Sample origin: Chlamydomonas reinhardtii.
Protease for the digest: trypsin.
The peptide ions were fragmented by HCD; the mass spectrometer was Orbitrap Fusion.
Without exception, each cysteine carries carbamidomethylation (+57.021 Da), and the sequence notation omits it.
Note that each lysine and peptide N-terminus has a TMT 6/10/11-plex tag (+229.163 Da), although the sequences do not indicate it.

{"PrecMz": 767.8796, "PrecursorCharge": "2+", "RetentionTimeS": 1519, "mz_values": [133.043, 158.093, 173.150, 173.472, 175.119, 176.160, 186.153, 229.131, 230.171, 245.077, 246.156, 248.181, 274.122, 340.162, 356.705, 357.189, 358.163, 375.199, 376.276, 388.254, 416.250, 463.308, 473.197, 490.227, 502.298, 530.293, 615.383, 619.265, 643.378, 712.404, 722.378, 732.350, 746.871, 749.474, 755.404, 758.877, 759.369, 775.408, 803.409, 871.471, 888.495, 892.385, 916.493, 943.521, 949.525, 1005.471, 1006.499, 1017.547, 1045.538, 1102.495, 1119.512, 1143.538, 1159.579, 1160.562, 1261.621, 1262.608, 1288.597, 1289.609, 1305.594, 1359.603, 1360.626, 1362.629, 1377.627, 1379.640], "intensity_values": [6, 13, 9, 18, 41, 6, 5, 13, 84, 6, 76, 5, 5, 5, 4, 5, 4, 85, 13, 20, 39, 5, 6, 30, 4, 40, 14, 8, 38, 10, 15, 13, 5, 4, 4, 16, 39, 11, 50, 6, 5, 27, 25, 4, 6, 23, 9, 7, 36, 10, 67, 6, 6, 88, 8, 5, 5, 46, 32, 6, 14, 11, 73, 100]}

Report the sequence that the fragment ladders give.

The precursor ion at m/z 767.8796 carries charge 2+, so its neutral mass is 1533.745 Da.

y-ion ladder, read starting at the C-terminus, from H2O plus a proton (19.018):
y1 175.119: +156.101 = R
y2 246.156: +71.037 = A
y3 375.199: +129.043 = E
y4 490.227: +115.028 = D
y5 619.265: +129.038 = E
y6 732.350: +113.085 = L/I
y7 892.385: +160.035 = C(+57.02)
y8 1005.471: +113.086 = L/I
y9 1119.512: +114.041 = N
Between the last y ion and the whole peptide (MH+): 415.24 = W with the terminal +229.16

Starting from a proton (1.007), the b series reads from the N-terminus:
b1 416.250: +415.243 = W with the terminal +229.16
b2 530.293: +114.043 = N
b3 643.378: +113.085 = L/I
b4 803.409: +160.031 = C(+57.02)
b5 916.493: +113.084 = L/I
b6 1045.538: +129.045 = E
b7 1160.562: +115.024 = D
b8 1289.609: +129.047 = E
The last b ion falls 227.13 short of MH+ minus water, which corresponds to perhaps A + R, or L/I + N, or Q + V (order unknown)

Peptide matched to the spectrum: WNLCLEDEAR, computed mass 1533.745 Da. The mass differences alone cannot distinguish L from I.

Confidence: secure, 99%
Peaks accounted for:
| m/z | ion |
|---|---|
| 133.043 | imm. C(cam) |
| 158.093 | y1-NH3+ |
| 175.119 | y1+ |
| 229.131 | y2-NH3+ |
| 230.171 | whole tag |
| 245.077 | int(ED) |
| 246.156 | y2+ |
| 274.122 | int(LC) |
| 357.189 | y3-H2O+ |
| 358.163 | y6-NH3++ |
| 375.199 | y3+ |
| 388.254 | a1+ |
| 416.250 | b1+ |
| 473.197 | y4-NH3+ |
| 490.227 | y4+ |
| 502.298 | a2+ |
| 530.293 | b2+ |
| 615.383 | a3+ |
| 619.265 | y5+ |
| 643.378 | b3+ |
| 732.350 | y6+ |
| 758.877 | precursor-H2O++ |
| 759.369 | precursor-NH3++ |
| 775.408 | a4+ |
| 803.409 | b4+ |
| 888.495 | a5+ |
| 892.385 | y7+ |
| 916.493 | b5+ |
| 1005.471 | y8+ |
| 1017.547 | a6+ |
| 1045.538 | b6+ |
| 1102.495 | y9-NH3+ |
| 1119.512 | y9+ |
| 1143.538 | b7-NH3+ |
| 1160.562 | b7+ |
| 1289.609 | b8+ |